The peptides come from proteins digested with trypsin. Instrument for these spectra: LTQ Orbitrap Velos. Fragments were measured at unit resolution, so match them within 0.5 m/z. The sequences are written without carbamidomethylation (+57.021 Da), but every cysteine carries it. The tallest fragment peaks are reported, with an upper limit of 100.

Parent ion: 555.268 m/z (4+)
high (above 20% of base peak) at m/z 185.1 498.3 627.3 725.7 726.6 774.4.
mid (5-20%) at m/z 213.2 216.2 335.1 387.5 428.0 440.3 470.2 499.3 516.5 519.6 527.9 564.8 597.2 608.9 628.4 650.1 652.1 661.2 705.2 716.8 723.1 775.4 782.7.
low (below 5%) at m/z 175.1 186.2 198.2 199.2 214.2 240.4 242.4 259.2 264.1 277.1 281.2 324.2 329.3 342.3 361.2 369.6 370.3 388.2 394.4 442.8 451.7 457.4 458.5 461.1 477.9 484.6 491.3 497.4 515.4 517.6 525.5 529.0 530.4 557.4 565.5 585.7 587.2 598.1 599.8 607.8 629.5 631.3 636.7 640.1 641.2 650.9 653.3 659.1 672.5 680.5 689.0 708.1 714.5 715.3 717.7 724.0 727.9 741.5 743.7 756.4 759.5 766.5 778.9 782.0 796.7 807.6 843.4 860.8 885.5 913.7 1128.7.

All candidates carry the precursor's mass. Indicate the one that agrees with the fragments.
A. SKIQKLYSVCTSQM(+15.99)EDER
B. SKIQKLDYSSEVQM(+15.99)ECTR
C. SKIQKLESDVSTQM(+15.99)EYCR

C.

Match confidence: 0.99
Fragment matches: 335.1 y2 +CR; 498.3 y3 +Y; 627.3 y4 +E; 774.4 y5 +M(+15.99); 216.2 b2 +SK; 329.3 b3 +I; 457.4 b4 +Q; 1128.7 b10; 723.1 b13++ +STQ; 499.3 y3 13C; 628.4 y4 13C; 775.4 y5 13C